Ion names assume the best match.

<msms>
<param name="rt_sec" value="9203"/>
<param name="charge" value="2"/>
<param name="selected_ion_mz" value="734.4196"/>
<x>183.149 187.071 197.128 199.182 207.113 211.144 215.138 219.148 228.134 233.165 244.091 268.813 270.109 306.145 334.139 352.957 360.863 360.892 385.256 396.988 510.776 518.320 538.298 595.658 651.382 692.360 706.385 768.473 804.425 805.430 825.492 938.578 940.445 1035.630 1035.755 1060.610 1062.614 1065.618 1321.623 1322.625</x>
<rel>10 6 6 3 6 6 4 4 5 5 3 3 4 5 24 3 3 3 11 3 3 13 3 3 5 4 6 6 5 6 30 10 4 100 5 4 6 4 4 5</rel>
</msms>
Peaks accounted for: y3 = 385.256, y7 = 768.473, y8 = 825.492, y9 = 938.578, y10 = 1035.630, y10^2 = 518.320, b2 = 187.071, b3 = 334.139, a3 = 306.145, internal PL-CO = 183.149, internal VP = 197.128, internal PL = 211.144, internal LGG = 228.134, internal PLGGNV = 538.298
What it could be:
  ADFVPLGGNVIPLR (very strong, 99%)
Modified residues: none | Theoretical neutral mass: 1466.8245 Da | Precursor mass error: +0.1 ppm | Explained intensity: 69% | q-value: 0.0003 | Measured neutral mass: 1466.825 Da

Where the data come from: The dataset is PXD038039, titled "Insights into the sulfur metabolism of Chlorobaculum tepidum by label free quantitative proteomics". The sample was obtained from Chlorobaculum tepidum TLS. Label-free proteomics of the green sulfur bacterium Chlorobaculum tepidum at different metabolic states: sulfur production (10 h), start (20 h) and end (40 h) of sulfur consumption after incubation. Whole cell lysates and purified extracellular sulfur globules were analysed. Sample conditions: material: whole cell lysate; time: 40 hours post incubation. Peptides were produced with trypsin as the protease. Fragmentation by HCD.